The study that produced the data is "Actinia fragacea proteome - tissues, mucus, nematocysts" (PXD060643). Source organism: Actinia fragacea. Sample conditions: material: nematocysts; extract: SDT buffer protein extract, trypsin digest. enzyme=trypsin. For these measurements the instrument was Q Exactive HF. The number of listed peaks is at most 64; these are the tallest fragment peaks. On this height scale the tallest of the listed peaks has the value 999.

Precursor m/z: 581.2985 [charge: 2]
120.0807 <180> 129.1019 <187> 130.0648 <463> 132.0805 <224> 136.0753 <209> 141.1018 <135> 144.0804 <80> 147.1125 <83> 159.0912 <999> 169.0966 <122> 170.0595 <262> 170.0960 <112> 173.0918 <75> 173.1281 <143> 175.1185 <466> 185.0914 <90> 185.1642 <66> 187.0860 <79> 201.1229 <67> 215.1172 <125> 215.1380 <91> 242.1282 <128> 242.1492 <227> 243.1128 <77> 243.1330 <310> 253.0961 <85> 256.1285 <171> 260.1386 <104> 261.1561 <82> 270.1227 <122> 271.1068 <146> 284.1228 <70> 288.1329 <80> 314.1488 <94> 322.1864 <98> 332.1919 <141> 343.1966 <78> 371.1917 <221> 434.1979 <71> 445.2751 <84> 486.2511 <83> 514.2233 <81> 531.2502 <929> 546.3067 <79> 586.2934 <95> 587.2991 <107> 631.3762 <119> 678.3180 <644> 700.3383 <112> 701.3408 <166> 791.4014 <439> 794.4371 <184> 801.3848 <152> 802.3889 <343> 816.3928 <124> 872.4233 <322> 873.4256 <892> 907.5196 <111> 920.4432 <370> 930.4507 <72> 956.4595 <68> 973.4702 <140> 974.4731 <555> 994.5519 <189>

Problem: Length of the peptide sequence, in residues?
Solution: A total of 11 residues.

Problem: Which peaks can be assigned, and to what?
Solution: y(1)+ at 175.1185; y(4)+ at 434.1979; y(5)+ at 531.2502; y(6)+ at 678.3180; y(7)+ at 791.4014; y(8)+ at 920.4432; b(3)+ at 242.1492; b(4)+ at 371.1917; y(5)-NH3+ at 514.2233; a(4)+ at 343.1966; imm(F) at 120.0807

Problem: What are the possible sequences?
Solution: GAIELFPGSDR
How sure: 99%

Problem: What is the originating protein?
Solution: Uncharacterized protein LOC116296184 (LOC116296184, A0A6P8HXF8, Actinia tenebrosa), residues 309 to 319.

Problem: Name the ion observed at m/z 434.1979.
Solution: The ion y(4)+ accounts for m/z 434.1979: the last 4 residues (GSDR), charge 1+.

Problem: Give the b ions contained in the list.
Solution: b3 and b4.